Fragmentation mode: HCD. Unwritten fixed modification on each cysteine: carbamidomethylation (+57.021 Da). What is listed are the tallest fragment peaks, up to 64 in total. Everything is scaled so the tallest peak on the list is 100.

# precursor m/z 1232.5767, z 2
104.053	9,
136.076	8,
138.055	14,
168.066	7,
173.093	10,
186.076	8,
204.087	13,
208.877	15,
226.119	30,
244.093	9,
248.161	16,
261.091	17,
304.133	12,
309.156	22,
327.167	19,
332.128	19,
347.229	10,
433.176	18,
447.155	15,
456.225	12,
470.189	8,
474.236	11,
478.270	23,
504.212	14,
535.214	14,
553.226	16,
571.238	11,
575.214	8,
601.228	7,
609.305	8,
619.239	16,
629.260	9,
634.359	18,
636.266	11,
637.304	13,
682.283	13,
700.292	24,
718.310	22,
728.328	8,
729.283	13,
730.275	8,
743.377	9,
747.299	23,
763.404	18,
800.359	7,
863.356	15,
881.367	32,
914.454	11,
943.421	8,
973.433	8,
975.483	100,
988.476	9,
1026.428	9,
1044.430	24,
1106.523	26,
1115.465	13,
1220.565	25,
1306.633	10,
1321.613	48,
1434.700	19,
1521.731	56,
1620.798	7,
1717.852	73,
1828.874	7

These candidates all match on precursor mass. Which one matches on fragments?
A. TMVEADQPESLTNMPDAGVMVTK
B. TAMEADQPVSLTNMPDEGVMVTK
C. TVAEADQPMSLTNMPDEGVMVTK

B. Matched b and y ions by option: 4 for A, 20 for B and 12 for C.

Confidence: near certain
Ions assigned:
975.48  y9
1717.85  y16
1521.73  y14
1321.61  y12
226.12  int QP
1106.52  y10
1220.57  y11
478.27  y4
747.30  b7
1434.70  y13
332.13  int AME
433.18  b4
634.36  y6
763.40  y7
261.09  int ME
619.24  b6
248.16  y2
447.16  int MEAD
504.21  b5
729.28  b7-H2O
304.13  b3
914.45  y17-H2O²⁺
347.23  y3
173.09  b2
104.05  M immonium
629.26  int PDEGVM
244.09  int DQ
730.28  b7-NH3
943.42  b9
1828.87  y17-NH3
601.23  b6-H2O
1620.80  y15